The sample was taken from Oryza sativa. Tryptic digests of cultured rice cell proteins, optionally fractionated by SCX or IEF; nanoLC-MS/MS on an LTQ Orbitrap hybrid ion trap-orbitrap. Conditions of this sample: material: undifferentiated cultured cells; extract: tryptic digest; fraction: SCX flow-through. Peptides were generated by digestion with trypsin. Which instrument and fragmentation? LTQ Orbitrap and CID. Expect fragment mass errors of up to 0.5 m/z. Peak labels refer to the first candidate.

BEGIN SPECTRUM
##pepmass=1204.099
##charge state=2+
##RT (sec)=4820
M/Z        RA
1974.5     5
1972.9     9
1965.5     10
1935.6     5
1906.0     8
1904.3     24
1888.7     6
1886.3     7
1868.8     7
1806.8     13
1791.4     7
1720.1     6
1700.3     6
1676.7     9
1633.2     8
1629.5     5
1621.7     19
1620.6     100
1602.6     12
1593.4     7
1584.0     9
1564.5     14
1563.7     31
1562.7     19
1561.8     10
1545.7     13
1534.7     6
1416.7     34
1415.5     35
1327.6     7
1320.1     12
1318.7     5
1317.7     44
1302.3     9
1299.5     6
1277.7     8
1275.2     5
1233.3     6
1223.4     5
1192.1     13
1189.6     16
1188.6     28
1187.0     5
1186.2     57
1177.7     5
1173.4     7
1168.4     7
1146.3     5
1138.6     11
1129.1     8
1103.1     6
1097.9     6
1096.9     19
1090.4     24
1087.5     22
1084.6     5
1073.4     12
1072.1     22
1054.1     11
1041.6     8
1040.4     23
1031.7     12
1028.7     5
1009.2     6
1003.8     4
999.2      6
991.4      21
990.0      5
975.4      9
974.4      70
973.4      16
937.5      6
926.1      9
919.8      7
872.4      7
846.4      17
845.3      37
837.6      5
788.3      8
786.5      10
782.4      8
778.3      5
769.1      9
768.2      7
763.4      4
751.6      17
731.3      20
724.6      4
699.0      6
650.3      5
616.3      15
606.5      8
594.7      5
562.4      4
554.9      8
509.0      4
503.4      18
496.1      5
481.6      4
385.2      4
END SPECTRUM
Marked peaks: 503.4 y4, 616.3 y5, 731.3 y6, 782.4 y13^2, 845.3 y7, 846.4 y7 isotope, 973.4 b10-18, 974.4 y8, 975.4 y8 isotope, 991.4 b10, 1040.4 y19^2, 1087.5 y9, 1090.4 b11, 1096.9 y20^2, 1188.6 y10, 1189.6 y10 isotope, 1299.5 y11-18, 1317.7 y11, 1318.7 y11 isotope, 1415.5 b14-18, 1534.7 a15, 1545.7 y13-18, 1562.7 b15, 1563.7 y13, 1602.6 y14-18, 1620.6 y14, 1621.7 y14 isotope, 1676.7 b16, 1806.8 y16
Possible identities:
1) DVLDGTSVGFVETLENDLSQLR (confident)
Elemental formula: C103H167N27O39
Theoretical neutral mass: 2406.1914 Da
Explained intensity: 52%
Bond coverage: 14 of 21
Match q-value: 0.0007
Species: Oryza sativa
Precursor neutral mass: 2406.183 Da
Residues whose order the peaks leave open: D1-V2, D4-T6, S7-V8, S19-R22